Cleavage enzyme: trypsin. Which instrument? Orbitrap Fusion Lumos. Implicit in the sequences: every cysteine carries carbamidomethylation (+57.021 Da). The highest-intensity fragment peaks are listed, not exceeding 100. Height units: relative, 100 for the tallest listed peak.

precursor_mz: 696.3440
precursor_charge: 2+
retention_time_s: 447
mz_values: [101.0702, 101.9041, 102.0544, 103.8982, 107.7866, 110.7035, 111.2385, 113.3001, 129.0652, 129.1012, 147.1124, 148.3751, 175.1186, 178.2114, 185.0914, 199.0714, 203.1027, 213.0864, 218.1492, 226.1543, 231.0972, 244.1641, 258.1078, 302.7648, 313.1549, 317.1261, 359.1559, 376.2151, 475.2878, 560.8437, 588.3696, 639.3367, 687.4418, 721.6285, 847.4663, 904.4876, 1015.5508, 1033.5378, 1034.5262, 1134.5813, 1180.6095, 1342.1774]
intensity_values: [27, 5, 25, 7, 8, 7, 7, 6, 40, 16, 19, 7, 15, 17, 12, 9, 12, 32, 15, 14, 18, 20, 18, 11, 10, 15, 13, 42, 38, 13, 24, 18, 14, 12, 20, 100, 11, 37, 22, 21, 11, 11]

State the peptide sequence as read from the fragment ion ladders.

Taking the precursor at m/z 696.3440 with its charge of 2+, we get a neutral mass of 1390.673 Da.

y fragments, read from the C-terminus, starting with one water and one proton (19.018):
y1 147.1124: +128.0946 = K
y2 218.1492: +71.0368 = A
y4 376.2151: +158.0659 = perhaps A + S, or G + T (order unknown)
y5 475.2878: +99.0727 = V
y6 588.3696: +113.0818 = L/I
y7 687.4418: +99.0722 = V
y8 847.4663: +160.0245 = C(+57.02)
y9 904.4876: +57.0213 = G
y10 1033.5378: +129.0502 = E
y11 1134.5813: +101.0435 = T
From the end of the y ladder to the whole peptide (MH+): 257.10 = perhaps A + W, or C(+57.02) + P, or E + Q (order unknown)

b ladder (N-terminus first), start = proton (1.007):
b? 129.0652: +128.0579 = perhaps Q, or A + G (order unknown)
b? 258.1078: +129.0426 = E
b? 359.1559: +101.0481 = T

These singly charged ions give only part of the sequence: [gap 128.0579]ETEGCVLV[gap 158.0659]AK. Any L could be I.

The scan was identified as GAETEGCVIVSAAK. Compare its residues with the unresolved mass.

The gap of 128.0579 is GA, calculated 128.059.
The gap of 158.0659 is SA, calculated 158.069.
Calculated mass 1390.676 Da; observed 1390.673 Da.

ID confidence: confident, 99%
Peak annotations: a2 101.0702, immonium E 102.0544, b2 129.0652, y1-H2O 129.1012, y1 147.1124, internal ET-CO 203.1027, internal ET-H2O 213.0864, y2 218.1492, internal ET 231.0972, b3 258.1078, internal GCV 317.1261, b4 359.1559, y4 376.2151, y5 475.2878, y6 588.3696, y7 687.4418, y8 847.4663, y9 904.4876, y10 1033.5378, y11 1134.5813